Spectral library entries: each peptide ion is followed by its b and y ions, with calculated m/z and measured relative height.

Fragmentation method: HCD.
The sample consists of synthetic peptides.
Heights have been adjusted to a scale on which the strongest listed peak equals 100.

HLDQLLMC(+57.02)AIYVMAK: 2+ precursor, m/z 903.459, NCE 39
147.113 41 y1
218.150 50 y2
251.150 100 b2
349.190 50 y3
366.177 26 b3
426.226 12 b7++
448.259 21 y4
494.236 41 b4
506.241 11 b8++
607.320 53 b5
611.322 27 y5
720.404 70 b6
724.406 4 y6
795.443 5 y7
851.444 33 b7
1011.475 21 b8
1082.512 85 b9
1086.514 5 y9
1195.596 44 b10
1358.660 9 b11

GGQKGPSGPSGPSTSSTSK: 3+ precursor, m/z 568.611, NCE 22
243.109 5 b3
371.204 6 b4
383.696 18 b9++
397.698 100 y8++
422.225 5 y4
426.209 53 y9++
427.212 33 b10++
428.225 6 b5
455.723 55 b11++
504.249 4 b12++
509.257 18 y5
518.251 57 y11++
546.762 34 y12++
547.765 12 b13++
610.304 13 y6
612.310 18 b7
638.804 6 y14++
667.315 16 y15++
669.331 50 b8
697.336 10 y7
731.363 12 y16++
779.361 5 b18++
794.389 97 y8
795.392 40 y17++
851.411 34 y9
853.416 29 b10
910.438 35 b11
938.443 23 y10

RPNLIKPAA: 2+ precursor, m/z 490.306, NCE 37
161.092 7 y2
258.145 74 y3
368.204 5 b3
386.240 7 y4
410.264 19 b7++
412.255 1 y8++
445.782 6 b8++
481.288 24 b4
499.324 1 y5
594.372 45 b5
612.408 14 y6
722.467 100 b6
823.504 1 y8

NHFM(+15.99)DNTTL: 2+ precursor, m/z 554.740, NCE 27
132.102 67 y1
233.150 100 y2
252.109 43 b2
388.145 11 b6++
399.178 20 b3
438.669 50 b7++
546.213 26 b4
661.240 27 b5
775.283 59 b6
876.331 88 b7
977.378 30 b8

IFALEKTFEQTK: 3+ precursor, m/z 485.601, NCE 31
147.113 25 y1
248.160 12 y2
261.160 22 b2
332.197 9 b3
376.219 5 y3
441.240 15 y7++
505.262 7 y4
505.761 15 y8++
562.303 29 y9++
597.822 100 y10++
652.330 13 y5
671.356 67 y11++
753.378 28 y6
881.473 16 y7
1010.515 13 y8
1123.599 4 y9

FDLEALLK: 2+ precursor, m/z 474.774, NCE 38
147.113 97 y1
260.197 100 y2
263.103 74 b2
373.281 55 y3
444.318 51 y4
573.361 45 y5
686.445 88 y6
801.472 77 y7

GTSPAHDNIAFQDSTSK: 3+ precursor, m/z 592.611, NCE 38
147.113 61 y1
159.076 51 b2
234.145 47 y2
276.132 18 b6++
335.193 35 y3
343.161 11 b4
406.693 8 y7++
422.225 62 y4
537.251 80 y5
551.257 19 b6
665.310 52 y6
681.818 15 y12++
717.336 18 y13++
765.863 8 y14++
780.327 41 b8
809.379 10 y15++
812.378 100 y7
883.416 67 y8
893.411 27 b9
964.448 18 b10

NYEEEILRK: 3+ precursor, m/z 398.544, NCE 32
147.113 28 y1
152.111 1 y2++
208.653 10 y3++
265.195 26 y4++
278.114 5 b2
303.214 45 y2
329.716 8 y5++
394.237 24 y6++
407.156 4 b3
416.298 100 y3
458.759 14 y7++
529.382 55 y4
540.290 3 y8++
658.425 37 y5
787.467 36 y6
916.510 7 y7

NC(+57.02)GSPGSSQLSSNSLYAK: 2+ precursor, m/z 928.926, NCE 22
147.113 7 y1
218.150 16 y2
275.081 43 b2
332.102 14 b3
381.213 17 y3
419.134 100 b4
494.297 3 y4
516.187 2 b5
573.209 3 b6
581.329 6 y5
660.241 7 b7
695.372 6 y6
719.862 67 y14++
747.273 4 b8
763.378 8 y15++
782.404 11 y7
791.889 12 y16++
869.436 28 y8
871.904 15 y17++
875.331 7 b9
982.520 13 y9
988.415 12 b10
1075.447 5 b11
1110.579 8 y10
1162.479 2 b12
1197.611 14 y11
1276.522 2 b13
1284.643 5 y12
1341.664 6 y13
1438.717 89 y14
1476.638 4 b15
1525.749 6 y15
1582.771 16 y16
1639.702 3 b16
1710.739 2 b17

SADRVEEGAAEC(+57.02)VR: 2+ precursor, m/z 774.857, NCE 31
159.076 4 b2
175.119 36 y1
274.187 4 y2
430.204 10 b4
434.218 13 y3
529.273 4 b5
634.298 4 y5
638.309 100 y11++
658.315 17 b6
695.823 6 y12++
705.335 4 y6
731.341 5 y13++
762.356 37 y7
787.358 18 b7
891.399 22 y8
915.417 10 b9
986.454 12 b10
1020.441 24 y9
1115.496 16 b11
1119.510 17 y10
1275.527 5 b12
1374.595 12 b13

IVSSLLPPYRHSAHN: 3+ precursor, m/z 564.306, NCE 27
213.160 22 b2
300.192 2 b3
539.763 57 y9++
596.305 12 y10++
652.847 2 y11++
696.363 11 y12++
739.879 100 y13++
789.413 14 y14++
981.465 6 y8
1078.518 23 y9

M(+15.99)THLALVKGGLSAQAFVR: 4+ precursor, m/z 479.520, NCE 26
175.119 19 y1
211.132 6 y3++
246.650 3 y4++
274.187 19 y2
310.679 3 y5++
386.149 3 b3
408.897 2 b12+++
421.256 55 y3
475.262 6 b14+++
492.293 100 y4
499.233 5 b4
556.330 5 y16+++
569.326 12 b11++
570.270 9 b5
612.842 31 b12++
620.352 30 y5
648.361 18 b13++
683.354 17 b6
712.390 18 b14++
782.423 34 b7